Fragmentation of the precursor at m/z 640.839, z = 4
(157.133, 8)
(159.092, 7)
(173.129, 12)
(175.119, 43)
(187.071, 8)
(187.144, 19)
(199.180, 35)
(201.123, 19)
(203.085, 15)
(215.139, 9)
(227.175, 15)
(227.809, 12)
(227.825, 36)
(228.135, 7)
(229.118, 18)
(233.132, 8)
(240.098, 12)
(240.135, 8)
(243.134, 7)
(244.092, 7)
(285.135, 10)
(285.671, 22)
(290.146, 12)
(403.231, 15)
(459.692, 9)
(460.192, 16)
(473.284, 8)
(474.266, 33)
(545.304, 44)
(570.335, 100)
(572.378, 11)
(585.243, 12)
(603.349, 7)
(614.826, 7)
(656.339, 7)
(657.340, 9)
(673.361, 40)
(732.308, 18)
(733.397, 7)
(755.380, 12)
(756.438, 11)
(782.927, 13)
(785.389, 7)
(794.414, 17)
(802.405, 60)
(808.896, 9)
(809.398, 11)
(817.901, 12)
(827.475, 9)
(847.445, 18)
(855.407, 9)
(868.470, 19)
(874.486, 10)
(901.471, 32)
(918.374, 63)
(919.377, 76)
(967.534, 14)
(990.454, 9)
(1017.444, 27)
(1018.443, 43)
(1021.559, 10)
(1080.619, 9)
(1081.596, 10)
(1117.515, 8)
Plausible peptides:
1. QHGVVGKFVEFYGEGVASVPLANR, probability 0.90
Modified residues: none
Formula: C117H178N32O33
Theoretical neutral mass: 2559.3234 Da
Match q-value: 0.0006
Residues whose order the peaks leave open: Q1-F11, Y12-G15, S18-V19, L21-N23
Ions assigned:
175.12  y1
285.67  y5++
473.28  y4
570.34  y5
614.83  b11++
756.44  y7
808.90  b15-H2O++
809.40  b15-H2O++ 13C
817.90  b15++
827.48  y8

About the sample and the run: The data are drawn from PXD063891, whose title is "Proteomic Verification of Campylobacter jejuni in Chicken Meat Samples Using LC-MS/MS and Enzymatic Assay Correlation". Experimental condition: material: bacterial colonies isolated from retail chicken meat; medium: selective agar, microaerobic, 37 °C; extract: whole-cell lysate, in-gel trypsin digest. Protein digestion was performed with trypsin. These spectra were measured on Orbitrap Exploris 240.